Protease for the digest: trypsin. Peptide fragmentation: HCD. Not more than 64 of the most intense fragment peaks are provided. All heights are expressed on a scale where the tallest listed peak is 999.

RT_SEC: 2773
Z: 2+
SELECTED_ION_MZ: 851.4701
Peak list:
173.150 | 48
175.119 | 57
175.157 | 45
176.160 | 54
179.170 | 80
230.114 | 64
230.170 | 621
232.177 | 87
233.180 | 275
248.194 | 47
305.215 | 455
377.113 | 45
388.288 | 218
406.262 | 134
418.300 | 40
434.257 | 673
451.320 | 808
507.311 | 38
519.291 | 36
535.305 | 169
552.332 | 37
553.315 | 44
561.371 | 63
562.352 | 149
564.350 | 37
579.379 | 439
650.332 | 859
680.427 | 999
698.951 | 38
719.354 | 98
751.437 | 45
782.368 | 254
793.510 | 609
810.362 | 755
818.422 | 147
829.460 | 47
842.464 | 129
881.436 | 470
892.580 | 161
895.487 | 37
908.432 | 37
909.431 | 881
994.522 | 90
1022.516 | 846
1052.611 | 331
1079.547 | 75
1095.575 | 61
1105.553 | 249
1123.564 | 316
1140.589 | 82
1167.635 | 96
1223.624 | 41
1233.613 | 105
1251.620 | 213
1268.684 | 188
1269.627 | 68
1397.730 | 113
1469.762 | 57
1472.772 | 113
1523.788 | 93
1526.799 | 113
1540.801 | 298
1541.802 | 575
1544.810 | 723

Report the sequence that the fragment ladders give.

Precursor m/z = 851.4701, charge = 2+, neutral mass = 1700.926 Da.

We read the y series from the C-terminus, starting from water plus a proton (19.018):
y1 451.320: +432.302 = K(+304.21)
y2 579.379: +128.059 = Q
y3 680.427: +101.048 = T
y4 793.510: +113.083 = L/I
y5 892.580: +99.070 = V
y6 1052.611: +160.031 = C(+57.02)
y7 1167.635: +115.024 = D
y8 1268.684: +101.049 = T
Last y -> MH+ (whole peptide): 433.25 = E with the terminal +304.21

Reading the b ions from the N-terminus, with a proton (1.007) as the start:
b1 434.257: +433.250 = E with the terminal +304.21
b2 535.305: +101.048 = T
b3 650.332: +115.027 = D
b4 810.362: +160.030 = C(+57.02)
b5 909.431: +99.069 = V
b6 1022.516: +113.085 = L/I
b7 1123.564: +101.048 = T
b8 1251.620: +128.056 = Q
Subtract the last b ion from the whole peptide (MH+, less water): 432.30 = K(+304.21)

Peptide match (tmtpro)-ETDC(cam)VLTQK(tmtpro); calc. mass 1700.926 Da. These steps cannot tell L from I.

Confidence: 99%
Annotation: 451.320 = y1 | 579.379 = y2 | 680.427 = y3 | 793.510 = y4 | 892.580 = y5 | 1052.611 = y6 | 1167.635 = y7 | 1268.684 = y8 | 434.257 = b1 | 535.305 = b2 | 650.332 = b3 | 810.362 = b4 | 909.431 = b5 | 1022.516 = b6 | 1123.564 = b7 | 1251.620 = b8 | 561.371 = y2-H2O | 562.352 = y2-NH3 | 1105.553 = b7-H2O | 1233.613 = b8-H2O | 406.262 = a1 | 507.311 = a2 | 782.368 = a4 | 881.436 = a5 | 994.522 = a6 | 1095.575 = a7 | 1223.624 = a8 | 842.464 = precursor-H2O 2+ | 230.114 = int. TQ | 377.113 = int. TDC(cam) | 305.215 = whole tag